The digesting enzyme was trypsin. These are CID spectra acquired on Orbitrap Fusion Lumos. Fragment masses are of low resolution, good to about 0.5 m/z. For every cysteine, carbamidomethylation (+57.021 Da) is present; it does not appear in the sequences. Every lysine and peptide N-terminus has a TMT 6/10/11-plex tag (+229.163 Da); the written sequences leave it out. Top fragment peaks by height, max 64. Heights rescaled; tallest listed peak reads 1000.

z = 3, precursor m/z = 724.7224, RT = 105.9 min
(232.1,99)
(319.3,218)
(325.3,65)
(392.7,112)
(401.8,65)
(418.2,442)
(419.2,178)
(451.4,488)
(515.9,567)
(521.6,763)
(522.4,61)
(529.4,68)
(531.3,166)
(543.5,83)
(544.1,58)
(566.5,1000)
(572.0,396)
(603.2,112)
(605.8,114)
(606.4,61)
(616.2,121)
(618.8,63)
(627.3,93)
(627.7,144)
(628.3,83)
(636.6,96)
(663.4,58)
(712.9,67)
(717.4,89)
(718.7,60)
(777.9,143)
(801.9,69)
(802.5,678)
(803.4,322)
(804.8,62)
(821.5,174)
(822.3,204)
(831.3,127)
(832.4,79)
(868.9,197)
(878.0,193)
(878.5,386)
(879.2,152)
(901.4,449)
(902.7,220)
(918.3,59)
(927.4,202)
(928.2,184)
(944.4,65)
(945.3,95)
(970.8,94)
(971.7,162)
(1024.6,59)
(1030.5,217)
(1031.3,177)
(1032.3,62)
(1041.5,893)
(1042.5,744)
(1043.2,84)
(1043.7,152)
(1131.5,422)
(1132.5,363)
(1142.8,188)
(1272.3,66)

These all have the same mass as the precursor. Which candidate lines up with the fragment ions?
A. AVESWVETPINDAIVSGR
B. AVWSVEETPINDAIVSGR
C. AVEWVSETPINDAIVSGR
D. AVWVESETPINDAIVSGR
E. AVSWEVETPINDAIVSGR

Candidate A.

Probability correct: 0.99
Annotation: 232.1 = y2+, 319.3 = y3+, 401.8 = b5++, 418.2 = y4+, 451.4 = b6++, 515.9 = b7++, 521.6 = y10++, 529.4 = b3+, 531.3 = y5+, 566.5 = b8++, 572.0 = y11++, 605.8 = b9-H2O++, 616.2 = b4+, 636.6 = y12++, 717.4 = y7+, 718.7 = p-H2O+++, 802.5 = b5+, 803.4 = b5+ isotope, 821.5 = b13++, 822.3 = y15++, 868.9 = b14-H2O++, 878.0 = b14++ or y16-H2O++, 901.4 = b6+, 944.4 = y9+, 1024.6 = y10-NH3+, 1030.5 = b7+, 1031.3 = b7+ isotope, 1041.5 = y10+, 1042.5 = y10+ isotope, 1131.5 = b8+, 1132.5 = b8+ isotope